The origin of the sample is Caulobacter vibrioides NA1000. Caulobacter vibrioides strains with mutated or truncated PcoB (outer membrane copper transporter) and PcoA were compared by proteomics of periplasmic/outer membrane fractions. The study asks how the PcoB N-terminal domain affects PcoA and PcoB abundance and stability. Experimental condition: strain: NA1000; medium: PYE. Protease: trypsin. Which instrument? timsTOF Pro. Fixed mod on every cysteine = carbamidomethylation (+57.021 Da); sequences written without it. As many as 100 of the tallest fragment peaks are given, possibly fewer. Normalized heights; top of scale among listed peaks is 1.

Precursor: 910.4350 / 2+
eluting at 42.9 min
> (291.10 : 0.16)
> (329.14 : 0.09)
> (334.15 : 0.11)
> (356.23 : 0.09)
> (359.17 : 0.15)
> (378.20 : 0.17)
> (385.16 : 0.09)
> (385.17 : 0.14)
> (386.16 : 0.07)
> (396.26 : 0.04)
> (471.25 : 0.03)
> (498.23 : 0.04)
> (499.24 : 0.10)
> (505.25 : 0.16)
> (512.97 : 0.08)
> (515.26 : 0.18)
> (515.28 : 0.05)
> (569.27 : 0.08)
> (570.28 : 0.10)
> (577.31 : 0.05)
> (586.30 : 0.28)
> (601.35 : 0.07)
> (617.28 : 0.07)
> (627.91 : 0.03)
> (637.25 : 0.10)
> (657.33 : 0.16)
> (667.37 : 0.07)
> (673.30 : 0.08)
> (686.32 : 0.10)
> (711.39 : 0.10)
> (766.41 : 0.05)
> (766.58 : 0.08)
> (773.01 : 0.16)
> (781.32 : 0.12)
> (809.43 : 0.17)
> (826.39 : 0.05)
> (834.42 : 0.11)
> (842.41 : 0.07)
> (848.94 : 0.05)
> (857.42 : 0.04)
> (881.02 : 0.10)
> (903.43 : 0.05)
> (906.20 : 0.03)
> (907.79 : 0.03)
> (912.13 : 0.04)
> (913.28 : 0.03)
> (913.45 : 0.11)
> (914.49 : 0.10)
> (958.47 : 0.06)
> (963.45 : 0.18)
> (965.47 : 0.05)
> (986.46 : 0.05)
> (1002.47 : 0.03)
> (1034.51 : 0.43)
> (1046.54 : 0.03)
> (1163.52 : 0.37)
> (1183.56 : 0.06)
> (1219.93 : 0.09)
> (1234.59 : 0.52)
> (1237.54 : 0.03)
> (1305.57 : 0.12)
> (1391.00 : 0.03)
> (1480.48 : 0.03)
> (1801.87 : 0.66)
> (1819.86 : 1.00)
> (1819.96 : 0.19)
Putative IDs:
1. QCLLAAEAELTDGAAMR, good
Elemental formula: C74H126N22O27S2; Intensity explained: 46%; Protein: Biotin synthesis protein bioC (bioC, A0A0H3C6I4); Location: 157-173; Species: Caulobacter vibrioides; Neutral mass: 1818.855 Da
Peaks accounted for:
385.16  b3-NH3
498.23  b4-NH3
505.25  y5
515.26  b4
569.27  b5-NH3
586.30  b5
657.33  b6
834.42  y8
857.42  b8
958.47  a9
963.45  y9
986.46  b9
1034.51  y10
1163.52  y11
1183.56  b11-NH3
1234.59  y12
1819.86  parent